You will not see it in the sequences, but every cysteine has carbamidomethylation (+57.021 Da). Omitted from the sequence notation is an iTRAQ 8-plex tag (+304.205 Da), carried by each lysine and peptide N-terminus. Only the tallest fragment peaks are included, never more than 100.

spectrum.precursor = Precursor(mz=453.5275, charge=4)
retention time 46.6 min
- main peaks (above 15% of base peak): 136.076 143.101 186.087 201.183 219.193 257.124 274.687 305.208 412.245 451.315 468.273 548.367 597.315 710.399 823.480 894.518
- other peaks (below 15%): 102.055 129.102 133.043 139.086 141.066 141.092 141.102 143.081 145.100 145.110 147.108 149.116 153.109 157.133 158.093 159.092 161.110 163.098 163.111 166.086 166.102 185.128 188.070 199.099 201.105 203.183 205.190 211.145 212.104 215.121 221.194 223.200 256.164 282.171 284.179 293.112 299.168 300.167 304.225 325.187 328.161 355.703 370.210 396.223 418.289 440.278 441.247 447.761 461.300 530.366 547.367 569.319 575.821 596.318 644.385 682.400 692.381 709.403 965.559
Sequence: YEILAANAIPK
Match confidence: 0.99
PTMs: only the fixed ones; Formula: C70[13C]14H139N19[15N]2O22; Calculated monoisotopic mass: 1810.0814 Da; Matched intensity: 66%; Cleavages seen: 8 of 10; Precursor neutral mass: 1810.081 Da; Residues whose order the peaks leave open: N7-I9
Explained peaks: 102.055 = immonium E; 136.076 = immonium Y; 143.081 = internal-AA; 157.133 = internal-LA-CO; 158.093 = internal-AN-CO; 185.128 = internal-LA; 186.087 = internal-AN; 211.145 = internal-IP; 256.164 = internal-LAA; 257.124 = internal-AAN; 274.687 = y2²⁺; 299.168 = internal-NAI; 305.208 = whole tag; 328.161 = internal-AANA; 396.223 = internal-NAIP; 440.278 = a1; 451.315 = y1; 468.273 = b1; 548.367 = y2; 569.319 = a2; 597.315 = b2; 682.400 = a3; 710.399 = b3; 823.480 = b4; 894.518 = b5; 965.559 = b6

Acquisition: The protease here was trypsin. The experiment used Q Exactive as its mass spectrometer.